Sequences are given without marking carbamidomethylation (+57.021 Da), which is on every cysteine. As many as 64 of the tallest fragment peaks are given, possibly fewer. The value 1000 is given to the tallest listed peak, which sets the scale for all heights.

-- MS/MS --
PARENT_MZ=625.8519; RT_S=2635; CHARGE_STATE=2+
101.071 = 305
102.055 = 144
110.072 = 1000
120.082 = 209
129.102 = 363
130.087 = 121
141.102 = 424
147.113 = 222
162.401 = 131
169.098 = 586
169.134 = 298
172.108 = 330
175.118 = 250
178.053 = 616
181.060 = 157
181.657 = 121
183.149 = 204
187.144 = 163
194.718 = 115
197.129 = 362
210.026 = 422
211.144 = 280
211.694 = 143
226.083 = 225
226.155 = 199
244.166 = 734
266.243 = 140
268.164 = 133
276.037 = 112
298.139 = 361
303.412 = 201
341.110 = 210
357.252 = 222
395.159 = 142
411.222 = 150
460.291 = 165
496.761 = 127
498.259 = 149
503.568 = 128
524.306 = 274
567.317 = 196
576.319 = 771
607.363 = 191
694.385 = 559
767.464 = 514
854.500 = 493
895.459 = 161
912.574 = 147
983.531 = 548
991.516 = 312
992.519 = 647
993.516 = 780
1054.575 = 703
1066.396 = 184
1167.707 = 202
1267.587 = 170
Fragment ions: 147.113 y1, 244.166 y2, 357.252 y3, 767.464 y7, 854.500 y8, 983.531 y9, 1054.575 y10, 576.319 y11(2+), 197.129 b2, 268.164 b3, 129.102 y1-18, 130.087 y1-17, 226.155 y2-18, 567.317 y11-18(2+), 169.134 a2, 298.139 int. PAE, 411.222 int. PALE, 524.306 int. PALEL, 102.055 imm(E)
Sequences that fit:
1) VPAESPALELPK (99%)
Modifications: none
Theoretical neutral mass: 1249.6918 Da
Mass error: -2.0 ppm
Bond coverage: 8 of 11
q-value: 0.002

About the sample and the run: Digestion: trypsin. How were the spectra acquired? On Q Exactive, using HCD.